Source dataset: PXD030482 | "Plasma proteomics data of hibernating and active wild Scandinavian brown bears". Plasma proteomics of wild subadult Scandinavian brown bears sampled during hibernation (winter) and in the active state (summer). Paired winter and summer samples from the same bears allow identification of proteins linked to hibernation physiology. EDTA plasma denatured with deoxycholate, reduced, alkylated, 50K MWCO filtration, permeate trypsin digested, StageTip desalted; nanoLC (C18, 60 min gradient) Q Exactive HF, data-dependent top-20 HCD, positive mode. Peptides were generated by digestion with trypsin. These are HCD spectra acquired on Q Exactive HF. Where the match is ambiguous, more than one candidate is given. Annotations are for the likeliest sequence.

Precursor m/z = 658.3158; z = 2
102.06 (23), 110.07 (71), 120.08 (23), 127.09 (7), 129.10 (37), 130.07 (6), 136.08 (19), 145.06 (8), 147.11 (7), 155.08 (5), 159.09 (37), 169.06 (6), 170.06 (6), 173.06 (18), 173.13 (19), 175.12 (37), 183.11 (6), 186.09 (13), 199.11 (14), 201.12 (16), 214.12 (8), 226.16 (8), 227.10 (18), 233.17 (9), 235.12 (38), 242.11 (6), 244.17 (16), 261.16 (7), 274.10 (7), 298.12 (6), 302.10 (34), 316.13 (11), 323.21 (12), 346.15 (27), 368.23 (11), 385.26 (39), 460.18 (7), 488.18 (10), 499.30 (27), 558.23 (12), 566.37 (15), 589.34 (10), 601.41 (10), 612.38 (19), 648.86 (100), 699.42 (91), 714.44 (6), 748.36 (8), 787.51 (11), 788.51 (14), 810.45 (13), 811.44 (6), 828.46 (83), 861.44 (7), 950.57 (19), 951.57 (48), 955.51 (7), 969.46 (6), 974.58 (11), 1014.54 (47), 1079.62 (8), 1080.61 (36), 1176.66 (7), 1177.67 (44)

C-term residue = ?
Arginine, R.

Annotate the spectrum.
| m/z | ion |
|---|---|
| 175.12 | y1 +R |
| 385.26 | y3 +PL |
| 499.30 | y4 +N |
| 612.38 | y5 +L |
| 699.42 | y6 +S |
| 828.46 | y7 +E |
| 1014.54 | y8 +W |
| 173.06 | b2 +N[Deamidated]G |
| 302.10 | b3 +E |
| 488.18 | b4 +W |
| 368.23 | y3-NH3 |
| 810.45 | y7-H2O |
| 145.06 | a2 |
| 274.10 | a3 |
| 460.18 | a4 |
| 102.06 | imm(E) |
| 159.09 | imm(W) |

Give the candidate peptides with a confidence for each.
{"N[Deamidated]GEWESLNPLR": 0.98}

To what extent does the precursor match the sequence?
The error is -2.6 ppm relative to the theoretical m/z of 658.3175.

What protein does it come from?
Complement factor H (A0A452QFT4, Ursus americanus), residues 68 to 78; number of other genes with the same peptide: 9.